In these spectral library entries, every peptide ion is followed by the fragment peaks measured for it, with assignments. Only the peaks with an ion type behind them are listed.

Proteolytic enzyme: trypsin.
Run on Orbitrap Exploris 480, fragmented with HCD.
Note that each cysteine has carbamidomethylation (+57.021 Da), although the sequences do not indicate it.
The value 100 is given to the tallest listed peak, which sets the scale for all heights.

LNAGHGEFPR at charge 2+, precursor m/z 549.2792
1. 120.081: 13 <imm(F)>
2. 158.092: 14 <y1-NH3+>
3. 167.094: 7 <int. GH-CO>
4. 175.119: 32 <y1+>
5. 186.088: 10 <int. NA>
6. 195.088: 13 <int. GH>
7. 200.139: 10 <a2+>
8. 211.108: 13 <b2-NH3+>
9. 228.134: 48 <b2+>
10. 255.145: 15 <y2-NH3+>
11. 266.124: 7 <int. AGH>
12. 272.171: 18 <y2+>
13. 299.170: 6 <b3+>
14. 371.685: 55 <y6++>
15. 400.194: 25 <y7++>
16. 419.240: 22 <y3+>
17. 435.714: 33 <y8++>
18. 476.225: 11 <b5-NH3+>
19. 484.223: 13 <y9-NH3++>
20. 492.735: 40 <y9++>
21. 540.269: 10 <parent-H2O++>
22. 540.763: 12 <parent-NH3++>
23. 605.304: 100 <y5+>
24. 742.363: 36 <y6+>
25. 799.384: 62 <y7+>
26. 870.421: 60 <y8+>
27. 984.464: 19 <y9+>
Confidence: 99%